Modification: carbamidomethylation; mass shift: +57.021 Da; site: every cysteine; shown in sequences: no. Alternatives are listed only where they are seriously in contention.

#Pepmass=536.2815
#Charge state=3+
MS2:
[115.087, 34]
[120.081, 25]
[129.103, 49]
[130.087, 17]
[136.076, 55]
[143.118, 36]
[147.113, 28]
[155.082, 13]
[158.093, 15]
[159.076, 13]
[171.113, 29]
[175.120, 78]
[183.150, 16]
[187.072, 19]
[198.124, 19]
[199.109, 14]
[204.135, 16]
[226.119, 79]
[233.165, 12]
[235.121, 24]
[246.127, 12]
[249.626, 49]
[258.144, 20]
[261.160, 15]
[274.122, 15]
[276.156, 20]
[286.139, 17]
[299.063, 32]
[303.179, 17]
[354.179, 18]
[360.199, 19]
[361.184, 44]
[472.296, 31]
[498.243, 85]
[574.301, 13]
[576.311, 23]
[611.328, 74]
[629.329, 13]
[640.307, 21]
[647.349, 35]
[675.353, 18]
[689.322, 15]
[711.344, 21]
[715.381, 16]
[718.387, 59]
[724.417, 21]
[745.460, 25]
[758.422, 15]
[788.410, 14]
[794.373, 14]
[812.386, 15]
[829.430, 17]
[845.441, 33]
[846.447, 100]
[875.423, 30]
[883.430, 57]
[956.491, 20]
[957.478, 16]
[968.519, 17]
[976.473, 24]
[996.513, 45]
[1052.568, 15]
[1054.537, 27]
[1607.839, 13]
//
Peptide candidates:
1. AAERPDATALLHGER (prob. 0.99)
Formula: C67H111N23O23; Calculated mass: 1605.8223 Da; Matched intensity: 32%; Protein match: Tyrocidine synthase 3 (tycC4, A0ABY3ZBR4); Protein positions: 12-26; Neutral mass: 1605.823 Da; Order not shown by the fragments: A1-D6, G13-E14
What each peak is: 115.09: a2, 158.09: y1-17, 175.12: y1, 249.63: y4^2, 361.18: y3, 498.24: y4, 611.33: y5, 640.31: b6, 711.34: b7, 724.42: y6, 812.39: b8, 883.43: b9, 968.52: a10, 996.51: b10

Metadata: The sample was sourced from Streptomyces rimosus subsp. rimosus. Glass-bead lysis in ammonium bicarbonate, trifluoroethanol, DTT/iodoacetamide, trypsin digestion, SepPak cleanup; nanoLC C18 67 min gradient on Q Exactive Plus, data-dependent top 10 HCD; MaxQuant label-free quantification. Recorded for this sample: material: cells. Protein cleavage by trypsin. Processing: isotope clusters collapsed and converted to charge 1; other peaks left as measured.